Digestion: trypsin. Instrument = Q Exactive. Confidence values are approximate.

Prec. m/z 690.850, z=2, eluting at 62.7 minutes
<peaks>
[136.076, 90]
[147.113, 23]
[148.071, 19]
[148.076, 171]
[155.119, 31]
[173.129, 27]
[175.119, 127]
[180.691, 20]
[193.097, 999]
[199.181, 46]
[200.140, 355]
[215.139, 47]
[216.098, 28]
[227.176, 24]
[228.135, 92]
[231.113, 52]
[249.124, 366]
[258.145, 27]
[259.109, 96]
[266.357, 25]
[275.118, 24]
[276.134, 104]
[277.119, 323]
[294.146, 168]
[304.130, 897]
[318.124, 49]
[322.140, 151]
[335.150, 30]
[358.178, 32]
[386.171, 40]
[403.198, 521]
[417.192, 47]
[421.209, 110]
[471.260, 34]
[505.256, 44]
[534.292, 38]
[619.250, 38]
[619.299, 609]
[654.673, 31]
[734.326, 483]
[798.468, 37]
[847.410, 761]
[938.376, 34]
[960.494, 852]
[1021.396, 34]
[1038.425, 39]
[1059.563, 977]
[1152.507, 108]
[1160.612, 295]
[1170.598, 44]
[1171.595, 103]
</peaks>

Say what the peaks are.
175.119 [y1 +R], 335.150 [y2 +C[Carbamidomethyl]], 505.256 [y4 +AV], 619.299 [y5 +N], 734.326 [y6 +D], 847.410 [y7 +L], 960.494 [y8 +I], 1059.563 [y9 +V], 1160.612 [y10 +T], 322.140 [b2 +[Carbamidomethyl]-YT], 421.209 [b3 +V], 534.292 [b4 +I], 318.124 [y2-17], 417.192 [y3-17], 304.130 [b2-18], 403.198 [b3-18], 193.097 [a1], 294.146 [a2], 199.181 [int(IL-28)], 227.176 [int(IL)], 136.076 [Y immonium]

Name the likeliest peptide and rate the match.
1. [Carbamidomethyl]-YTVILDNAVC[Carbamidomethyl]R [probable, 85%]
2. none of these [outside chance, 15%]

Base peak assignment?
The ion observed at m/z 193.097 is a1. It represents the first residue (Y), charge 1+, minus CO.